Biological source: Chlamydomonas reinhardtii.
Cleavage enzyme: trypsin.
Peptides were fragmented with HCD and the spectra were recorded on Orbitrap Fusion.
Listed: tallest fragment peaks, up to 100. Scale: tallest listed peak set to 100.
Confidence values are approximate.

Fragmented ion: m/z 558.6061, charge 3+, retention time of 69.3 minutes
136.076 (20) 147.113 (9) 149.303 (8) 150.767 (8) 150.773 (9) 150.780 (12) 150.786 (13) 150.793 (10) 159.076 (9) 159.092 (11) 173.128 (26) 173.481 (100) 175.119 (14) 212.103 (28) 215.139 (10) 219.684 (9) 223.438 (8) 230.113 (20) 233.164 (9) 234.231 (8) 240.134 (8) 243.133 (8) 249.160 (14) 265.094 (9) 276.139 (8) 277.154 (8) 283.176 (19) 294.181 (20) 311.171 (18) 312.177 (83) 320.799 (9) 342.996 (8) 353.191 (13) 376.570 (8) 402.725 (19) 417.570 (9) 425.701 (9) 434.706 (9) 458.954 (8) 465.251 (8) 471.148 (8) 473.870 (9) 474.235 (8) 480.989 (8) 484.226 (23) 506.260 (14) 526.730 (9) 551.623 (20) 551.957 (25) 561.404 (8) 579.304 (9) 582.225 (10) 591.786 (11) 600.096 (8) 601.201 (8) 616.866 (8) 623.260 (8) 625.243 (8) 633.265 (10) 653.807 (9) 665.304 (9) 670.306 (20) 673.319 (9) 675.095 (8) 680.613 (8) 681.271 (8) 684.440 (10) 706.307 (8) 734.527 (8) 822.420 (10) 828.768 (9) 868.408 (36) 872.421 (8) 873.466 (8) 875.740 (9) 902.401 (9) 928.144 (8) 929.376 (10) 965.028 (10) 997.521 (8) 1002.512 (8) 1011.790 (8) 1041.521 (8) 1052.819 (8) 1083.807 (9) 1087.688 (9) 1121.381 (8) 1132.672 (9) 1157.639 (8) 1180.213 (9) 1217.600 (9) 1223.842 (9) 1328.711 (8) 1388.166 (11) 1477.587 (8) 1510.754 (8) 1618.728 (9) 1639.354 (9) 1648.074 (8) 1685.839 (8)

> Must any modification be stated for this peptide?
Yes (deamidation on N13).

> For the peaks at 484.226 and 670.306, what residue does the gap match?
Difference 186.080, in line with tryptophan (W) (residue mass 186.079).

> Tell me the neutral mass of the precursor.
1672.796 Da, the result of (m/z minus 1.00728) times 3.

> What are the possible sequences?
GATVYLSNPTWGN[Deamidated]HR, confident

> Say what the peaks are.
y1 = 175.119 | y2 = 312.177 | y4 = 484.226 | y5 = 670.306 | y7 = 868.408 | y7^2 = 434.706 | y10^2 = 591.786 | y11^2 = 673.319 | b3 = 230.113 | y7-18^2 = 425.701 | y9-17^2 = 526.730 | b3-18 = 212.103 | b4-18 = 311.171 | b5-18 = 474.235 | imm Y = 136.076 | imm W = 159.092

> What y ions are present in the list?
y1, y2, y4, y5, y7, y10 and y11.

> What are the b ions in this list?
b3.

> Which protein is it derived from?
Aspartate aminotransferase (CHLRE_02g097900v5, A8I263), residues 148 to 162.

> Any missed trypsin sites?
No site was missed.